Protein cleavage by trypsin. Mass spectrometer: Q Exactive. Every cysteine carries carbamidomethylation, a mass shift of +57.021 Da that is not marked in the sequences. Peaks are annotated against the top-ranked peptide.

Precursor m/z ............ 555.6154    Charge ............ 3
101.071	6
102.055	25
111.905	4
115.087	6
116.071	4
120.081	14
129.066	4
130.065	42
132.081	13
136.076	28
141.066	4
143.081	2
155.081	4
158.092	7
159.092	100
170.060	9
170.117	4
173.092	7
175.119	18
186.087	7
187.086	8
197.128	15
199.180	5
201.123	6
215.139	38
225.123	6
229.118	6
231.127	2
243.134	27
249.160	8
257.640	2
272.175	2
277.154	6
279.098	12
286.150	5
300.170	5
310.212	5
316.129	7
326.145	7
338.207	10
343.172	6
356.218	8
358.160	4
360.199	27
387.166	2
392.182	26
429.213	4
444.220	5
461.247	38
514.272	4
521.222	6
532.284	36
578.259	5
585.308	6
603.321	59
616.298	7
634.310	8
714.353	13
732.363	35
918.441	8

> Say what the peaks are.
[(101.071, "imm Q"), (102.055, "a1"), (115.087, "internal AA-CO"), (136.076, "imm Y"), (143.081, "internal AA"), (155.081, "internal AT-H2O"), (158.092, "y1-NH3"), (159.092, "imm W"), (173.092, "internal AT"), (175.119, "y1"), (186.087, "internal GQ"), (201.123, "internal DL-CO"), (215.139, "a2"), (225.123, "b2-H2O"), (229.118, "internal DL"), (231.127, "y4++"), (243.134, "b2"), (249.160, "internal IY-CO"), (257.640, "y5-H2O++"), (272.175, "internal LW-CO"), (277.154, "internal IY"), (279.098, "internal YD"), (286.150, "y2-NH3"), (300.170, "internal LW"), (316.129, "internal WE"), (338.207, "b3-H2O"), (343.172, "y3-NH3"), (356.218, "b3"), (360.199, "y3"), (387.166, "internal WEA"), (392.182, "internal IYD"), (429.213, "internal LWE"), (444.220, "y4-NH3"), (461.247, "y4"), (514.272, "y5-H2O"), (532.284, "y5"), (578.259, "internal YDLW"), (585.308, "y6-H2O"), (603.321, "y6"), (616.298, "b5-H2O"), (634.310, "b5"), (714.353, "y7-H2O"), (732.363, "y7"), (918.441, "y8")]

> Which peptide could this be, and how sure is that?
#1 ELIYDLWEAATGQR | confident

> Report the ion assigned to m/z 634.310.
The ion b5 gives the peak at m/z 634.310; it corresponds to the first 5 residues (ELIYD), charge 1+.